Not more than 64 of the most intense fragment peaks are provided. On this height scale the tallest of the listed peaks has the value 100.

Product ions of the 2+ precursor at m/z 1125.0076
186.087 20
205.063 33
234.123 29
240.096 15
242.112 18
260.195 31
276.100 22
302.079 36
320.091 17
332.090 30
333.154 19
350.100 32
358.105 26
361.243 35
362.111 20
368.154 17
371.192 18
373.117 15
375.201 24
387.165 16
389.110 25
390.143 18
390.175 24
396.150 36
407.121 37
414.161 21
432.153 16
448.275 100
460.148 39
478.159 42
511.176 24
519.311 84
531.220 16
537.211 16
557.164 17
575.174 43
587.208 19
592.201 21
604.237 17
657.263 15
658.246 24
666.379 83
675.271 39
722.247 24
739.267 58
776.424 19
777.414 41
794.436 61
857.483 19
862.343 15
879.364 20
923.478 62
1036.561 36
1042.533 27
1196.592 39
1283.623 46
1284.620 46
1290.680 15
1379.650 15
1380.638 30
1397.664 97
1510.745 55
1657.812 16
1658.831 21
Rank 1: DSM[+15.9949]GANFINSC[+57.0215]LEQFASTLK
Chance of being right: 0.99
Alternatives: none found
Elemental formula: C95H149N25O34S2
Matched intensity: 76%
Protein's organism: Flavobacterium johnsoniae
Measured neutral mass: 2248.001 Da
Residues whose order the peaks leave open: D1-M3, L19-K20
Fragment annotation: y2 at 260.195; y3 at 361.243; y4 at 448.275; y5 at 519.311; y6 at 666.379; y7 at 794.436; y8 at 923.478; y9 at 1036.561; y10 at 1196.592; y11 at 1283.623; y12 at 1397.664; y13 at 1510.745; y14 at 1657.812; b3 at 350.100; b4 at 407.121; b5 at 478.159; b6 at 592.201; b7 at 739.267; y7-H2O at 776.424; y7-NH3 at 777.414; y12-H2O at 1379.650; y12-NH3 at 1380.638; b3-H2O at 332.090; b4-H2O at 389.110; b5-CH4SO at 414.161; b5-H2O at 460.148; b6-NH3 at 575.174; b7-CH4SO at 675.271; b7-NH3 at 722.247; int AN at 186.087; int M[+15.9949]G at 205.063; int M[+15.9949]GA at 276.100; int ANF at 333.154; int NSC[+57.0215] at 362.111; int LEQ at 371.192; int NFI at 375.201; int M[+15.9949]GAN at 390.143; int GANF at 390.175; int C[+57.0215]LEQ at 531.220; y11 isotope at 1284.620

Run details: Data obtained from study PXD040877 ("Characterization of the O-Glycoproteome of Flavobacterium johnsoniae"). Sample organism: Flavobacterium johnsoniae UW101. Sample conditions: strain: UW101; material: soluble fraction; extract: SDS-PAGE gel bands, trypsin digest. The digest was prepared with trypsin. Measured on Orbitrap Fusion Lumos.